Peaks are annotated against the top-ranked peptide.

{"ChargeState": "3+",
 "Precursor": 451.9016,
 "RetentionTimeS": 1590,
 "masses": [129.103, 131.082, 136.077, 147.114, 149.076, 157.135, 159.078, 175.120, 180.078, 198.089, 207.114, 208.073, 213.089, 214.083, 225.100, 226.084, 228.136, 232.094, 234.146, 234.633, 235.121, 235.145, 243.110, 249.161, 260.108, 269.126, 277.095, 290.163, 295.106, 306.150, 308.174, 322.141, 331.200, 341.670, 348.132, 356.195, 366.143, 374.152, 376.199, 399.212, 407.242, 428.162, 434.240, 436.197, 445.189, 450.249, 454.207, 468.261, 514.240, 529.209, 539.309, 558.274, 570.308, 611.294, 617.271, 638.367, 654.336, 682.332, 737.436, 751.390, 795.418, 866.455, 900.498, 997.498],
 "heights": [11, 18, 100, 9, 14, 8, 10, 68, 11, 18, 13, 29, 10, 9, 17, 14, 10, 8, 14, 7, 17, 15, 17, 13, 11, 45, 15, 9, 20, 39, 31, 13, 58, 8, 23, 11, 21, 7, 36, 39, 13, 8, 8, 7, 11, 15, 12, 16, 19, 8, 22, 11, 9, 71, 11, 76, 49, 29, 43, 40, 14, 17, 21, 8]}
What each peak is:
y1	147.114
y2	234.146
y3	331.200
y4	468.261
y4^2+	234.633
y6	638.367
y7	737.436
y8	900.498
b3	243.110
b6	454.207
b7	617.271
y1-18	129.103
y4-18	450.249
b3-18	225.100
b3-17	226.084
b5-17	366.143
b6-18	436.197
GAS(-h2o)-18 internal	180.078
GAS(-h2o) internal	198.089
GAS(-h2o)A internal	269.126
GIH internal	308.174
VGIH internal	407.242
imm Y	136.077
Peptide candidates:
#1 ANGAS(-h2o)AYVGIHPSK | 85%
Modified residues: dehydration on S5; Elemental formula: C60H92N18O18; Precursor error: -0.5 ppm; Cleavages seen: 8 of 13; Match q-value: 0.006; Protein: 60S ribosomal protein L26 (LOC113505833, A0A7E5WUF4); Protein positions: 90-103; Organism: Trichoplusia ni; Precursor neutral mass: 1352.683 Da; Order not shown by the fragments: A1-G3, A4-A6, G9-I10

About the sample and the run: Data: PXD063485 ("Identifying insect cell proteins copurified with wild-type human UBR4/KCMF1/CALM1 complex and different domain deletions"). The specimen is from Trichoplusia ni. Human UBR4/KCMF1/CALM1 E4 ubiquitin ligase complexes (wild type and deletions of the KCMF1 ZZ-DZB domain, the UBR4 BS2 domain or the UBR4 UBL domain) were purified from insect cells. LC-MS identified insect proteins that copurify with the complexes, looking for proteins lost on domain deletion. Digests with three proteases were used to map the native N-termini of the copurified proteins. Each run is a combined search result covering several complex variants. The sample: strain: High Five cells; material: purified recombinant human UBR4/KCMF1/CALM1 complex with copurified insect proteins; extract: HisTrap affinity and size-exclusion purification. Protease for the digest: trypsin. Run on Orbitrap Exploris 480, fragmented with HCD.